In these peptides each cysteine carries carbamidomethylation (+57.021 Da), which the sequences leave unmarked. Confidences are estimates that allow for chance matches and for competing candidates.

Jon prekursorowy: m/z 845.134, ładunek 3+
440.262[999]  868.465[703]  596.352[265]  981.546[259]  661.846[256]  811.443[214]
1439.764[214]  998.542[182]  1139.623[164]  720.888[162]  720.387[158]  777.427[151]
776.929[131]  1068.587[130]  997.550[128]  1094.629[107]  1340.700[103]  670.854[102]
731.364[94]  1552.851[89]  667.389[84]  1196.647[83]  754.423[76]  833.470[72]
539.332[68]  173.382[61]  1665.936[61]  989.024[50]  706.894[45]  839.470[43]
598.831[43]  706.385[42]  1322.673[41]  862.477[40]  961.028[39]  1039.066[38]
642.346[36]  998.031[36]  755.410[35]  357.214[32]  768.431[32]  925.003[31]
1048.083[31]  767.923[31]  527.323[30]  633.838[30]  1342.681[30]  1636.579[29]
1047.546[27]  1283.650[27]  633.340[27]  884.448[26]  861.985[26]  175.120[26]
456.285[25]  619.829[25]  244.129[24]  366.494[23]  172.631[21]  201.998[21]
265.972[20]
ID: TAAIVGAHYLAAGSGVLLGGSAGVPPAR (confident)
Molecular formula: C113H185N33O33; Monoisotopic mass: 2532.3813 Da; Explained intensity: 86%
Explained peaks: y4 (440.262); y10 (868.465); y6 (596.352); y11 (981.546); b15-18(2+) (661.846); y9 (811.443); b16 (1439.764); b12 (1139.623); b16(2+)+i (720.888); b16(2+) (720.387); b17(2+)+i (777.427); b17(2+) (776.929); b11 (1068.587); b10 (997.550); y12 (1094.629); b15 (1340.700); b15(2+) (670.854); b17 (1552.851); y7 (667.389); b13 (1196.647); y8 (754.423); b18(2+) (833.470); y5 (539.332); b18 (1665.936); b23-18(2+) (989.024); p-17(3+) (839.470); b13(2+) (598.831); b15-18 (1322.673); b14(2+) (642.346); b23(2+) (998.031); b4 (357.214); b17-18(2+)+i (768.431); b21-18(2+) (925.003); b17-18(2+) (767.923); b14-18(2+)+i (633.838); b14-18(2+) (633.340); b19(2+) (861.985); y1 (175.120); b5 (456.285); b3 (244.129)

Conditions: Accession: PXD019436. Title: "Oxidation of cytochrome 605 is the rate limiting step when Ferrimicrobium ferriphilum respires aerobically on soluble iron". This sample is of Ferrimicrobium acidiphilum DSM 19497 origin. The protein sample was treated with trypsin for digestion. The measurements used Orbitrap Fusion as the mass spectrometer and HCD for fragmentation.